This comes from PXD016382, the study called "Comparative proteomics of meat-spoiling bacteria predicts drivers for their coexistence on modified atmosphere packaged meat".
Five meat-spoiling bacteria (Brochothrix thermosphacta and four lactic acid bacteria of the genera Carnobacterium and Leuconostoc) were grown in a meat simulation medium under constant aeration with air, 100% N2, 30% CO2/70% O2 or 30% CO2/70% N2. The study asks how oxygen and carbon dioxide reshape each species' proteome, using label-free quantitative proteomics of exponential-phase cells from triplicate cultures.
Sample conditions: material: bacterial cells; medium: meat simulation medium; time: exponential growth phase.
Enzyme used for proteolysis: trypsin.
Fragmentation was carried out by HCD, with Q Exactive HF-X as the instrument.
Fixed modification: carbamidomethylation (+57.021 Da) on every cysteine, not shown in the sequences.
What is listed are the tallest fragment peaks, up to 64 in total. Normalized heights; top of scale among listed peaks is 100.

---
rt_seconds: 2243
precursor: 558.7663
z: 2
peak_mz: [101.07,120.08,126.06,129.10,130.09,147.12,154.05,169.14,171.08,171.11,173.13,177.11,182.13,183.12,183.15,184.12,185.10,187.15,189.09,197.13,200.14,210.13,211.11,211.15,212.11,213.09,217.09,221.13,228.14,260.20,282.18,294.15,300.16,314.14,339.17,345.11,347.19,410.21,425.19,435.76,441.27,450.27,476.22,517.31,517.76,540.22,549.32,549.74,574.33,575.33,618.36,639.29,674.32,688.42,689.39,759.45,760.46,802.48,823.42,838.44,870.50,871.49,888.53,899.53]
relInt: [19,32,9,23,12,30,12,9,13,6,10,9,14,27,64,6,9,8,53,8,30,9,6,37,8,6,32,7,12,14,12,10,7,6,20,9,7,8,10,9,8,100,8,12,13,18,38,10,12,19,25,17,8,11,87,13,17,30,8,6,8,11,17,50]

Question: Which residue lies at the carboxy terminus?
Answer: Lysine, i.e. K.

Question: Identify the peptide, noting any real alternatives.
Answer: QTTFVDMM[+15.9949]K
Certainty: 90%
Other candidates: QTTFVDM[+15.9949]MK (5%)
These differ only in where the modification sits.

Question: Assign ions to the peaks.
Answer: 147.12 (y1), 294.15 (y2), 425.19 (y3), 540.22 (y4), 639.29 (y5), 129.10 (y1-H2O), 130.09 (y1-NH3), 476.22 (y4-CH4SO), 823.42 (y7-CH4SO), 212.11 (b2-H2O), 213.09 (b2-NH3), 314.14 (b3-NH3), 674.32 (b6-H2O), 101.07 (a1), 120.08 (imm. F)

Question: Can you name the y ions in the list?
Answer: y1, y2, y3, y4 and y5.

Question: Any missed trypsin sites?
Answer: There are none.

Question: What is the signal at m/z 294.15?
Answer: m/z 294.15 is identified as y2, representing the last 2 residues (MK), charge 1+.

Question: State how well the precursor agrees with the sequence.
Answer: The m/z should be 558.7568 in theory, so the error is +16.9 ppm.